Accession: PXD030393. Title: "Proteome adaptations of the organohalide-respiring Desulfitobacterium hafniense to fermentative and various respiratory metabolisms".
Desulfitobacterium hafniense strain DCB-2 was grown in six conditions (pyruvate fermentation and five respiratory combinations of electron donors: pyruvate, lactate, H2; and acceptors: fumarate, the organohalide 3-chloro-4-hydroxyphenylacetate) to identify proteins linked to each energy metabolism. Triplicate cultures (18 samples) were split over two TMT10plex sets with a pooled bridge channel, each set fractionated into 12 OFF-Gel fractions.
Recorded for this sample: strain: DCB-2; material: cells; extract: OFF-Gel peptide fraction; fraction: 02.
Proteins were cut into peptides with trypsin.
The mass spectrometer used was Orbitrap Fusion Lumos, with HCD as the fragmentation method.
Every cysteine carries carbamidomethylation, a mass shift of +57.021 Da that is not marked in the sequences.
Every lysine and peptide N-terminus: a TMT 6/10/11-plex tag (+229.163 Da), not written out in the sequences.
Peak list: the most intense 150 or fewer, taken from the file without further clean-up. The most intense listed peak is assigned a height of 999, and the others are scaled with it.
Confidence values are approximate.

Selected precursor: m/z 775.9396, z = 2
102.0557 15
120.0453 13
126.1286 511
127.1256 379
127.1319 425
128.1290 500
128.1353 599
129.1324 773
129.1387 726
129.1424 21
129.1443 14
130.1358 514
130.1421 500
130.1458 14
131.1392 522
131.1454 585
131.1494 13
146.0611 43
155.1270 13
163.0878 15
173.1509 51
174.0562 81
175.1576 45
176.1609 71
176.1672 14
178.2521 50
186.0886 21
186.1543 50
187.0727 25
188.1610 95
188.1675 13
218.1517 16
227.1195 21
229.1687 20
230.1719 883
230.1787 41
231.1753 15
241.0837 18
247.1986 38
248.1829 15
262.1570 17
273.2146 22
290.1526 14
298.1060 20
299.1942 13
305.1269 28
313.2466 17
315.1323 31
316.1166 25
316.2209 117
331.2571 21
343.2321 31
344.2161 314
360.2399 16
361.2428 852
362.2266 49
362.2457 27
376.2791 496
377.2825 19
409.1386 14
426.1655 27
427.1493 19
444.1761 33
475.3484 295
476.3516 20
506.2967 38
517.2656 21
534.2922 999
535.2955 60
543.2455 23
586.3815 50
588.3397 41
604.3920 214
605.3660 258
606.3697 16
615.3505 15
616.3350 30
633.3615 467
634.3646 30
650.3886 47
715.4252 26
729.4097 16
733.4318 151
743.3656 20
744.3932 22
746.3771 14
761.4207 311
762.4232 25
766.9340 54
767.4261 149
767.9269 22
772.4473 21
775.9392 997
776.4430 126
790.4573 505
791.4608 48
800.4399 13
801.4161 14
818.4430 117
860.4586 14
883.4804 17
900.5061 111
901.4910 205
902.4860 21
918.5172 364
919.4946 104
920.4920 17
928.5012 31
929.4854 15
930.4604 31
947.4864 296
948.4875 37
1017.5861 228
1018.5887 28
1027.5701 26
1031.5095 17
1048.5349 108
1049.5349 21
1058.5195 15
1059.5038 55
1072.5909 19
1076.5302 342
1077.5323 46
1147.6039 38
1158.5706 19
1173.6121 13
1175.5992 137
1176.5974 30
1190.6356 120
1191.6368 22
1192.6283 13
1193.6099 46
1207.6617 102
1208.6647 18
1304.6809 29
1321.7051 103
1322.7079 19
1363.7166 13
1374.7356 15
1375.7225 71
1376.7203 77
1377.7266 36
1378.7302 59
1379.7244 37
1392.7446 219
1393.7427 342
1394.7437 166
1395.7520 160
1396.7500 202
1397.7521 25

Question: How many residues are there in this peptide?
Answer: It contains 9 residues.

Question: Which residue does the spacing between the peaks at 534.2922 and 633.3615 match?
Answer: The gap equals 99.0693 and corresponds to valine (V), which has a residue mass of 99.0684.

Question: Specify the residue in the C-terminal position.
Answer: Lysine, symbol K.

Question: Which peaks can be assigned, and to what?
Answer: 534.2922 b2; 775.9392 p^2; 230.1719 whole tag; 129.1324 tag reporter; 129.1387 tag reporter; 128.1353 tag reporter; 131.1454 tag reporter; 131.1392 tag reporter; 130.1358 tag reporter; 126.1286 tag reporter; 790.4573 y5; 130.1421 tag reporter; 128.1290 tag reporter; 376.2791 y1; 633.3615 b3; 127.1319 tag reporter; 127.1256 tag reporter; 918.5172 y6; 1076.5302 b7; 344.2161 b1; 761.4207 b4; 947.4864 b6; 475.3484 y2; 605.3660 a3; 1017.5861 y7; 604.3920 y3; 901.4910 y6-NH3; 733.4318 y4; 767.4261 p-NH3^2; 1175.5992 b8; 776.4430 p^2 13C; 1190.6356 y8-NH3; 316.2209 a1; 818.4430 b5; 900.5061 y6-H2O; 1048.5349 a7; 919.4946 a6; 1207.6617 y8; 535.2955 b2 13C; 1059.5038 b7-NH3; 766.9340 p-H2O^2; 586.3815 y3-H2O; 791.4608 y5 13C; 1077.5323 b7 13C; 506.2967 a2; 1147.6039 a8; 948.4875 b6 13C; 444.1761 int(QGEE); 315.1323 int(QGE); 930.4604 b6-NH3; 634.3646 b3 13C; 616.3350 b3-NH3; 1176.5974 b8 13C; 1018.5887 y7 13C; 715.4252 y4-H2O; 762.4232 b4 13C; 316.1166 int(GEE); 187.0727 int(GE); 1191.6368 y8-NH3 13C; 744.3932 b4-NH3; 767.9269 p-NH3^2 13C; 186.0886 int(QG); 772.4473 y5-H2O; 129.1424 tag reporter; 1049.5349 a7 13C; 517.2656 b2-NH3; 298.1060 int(GEE-H2O); 476.3516 y2 13C; 377.2825 y1 13C; 1158.5706 b8-NH3; 1208.6647 y8 13C; 262.1570 int(W(kyn)V-CO); 920.4920 a6 13C; 606.3697 a3 13C; 615.3505 b3-H2O; 1058.5195 b7-H2O; 231.1753 whole tag 13C; 102.0557 imm E; 801.4161 b5-NH3; 130.1458 tag reporter; 129.1443 tag reporter; 290.1526 int(W(kyn)V); 800.4399 b5-H2O; 131.1494 tag reporter

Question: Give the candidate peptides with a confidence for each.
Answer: NW(kyn)VQGEEVK, highly likely

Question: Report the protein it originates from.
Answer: Aspartate-semialdehyde dehydrogenase (asd, B8FQZ0), residues 172 to 180.

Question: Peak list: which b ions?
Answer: b1, b2, b3, b4, b5, b6, b7 and b8.

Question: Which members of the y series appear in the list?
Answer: y1, y2, y3, y4, y5, y6, y7 and y8.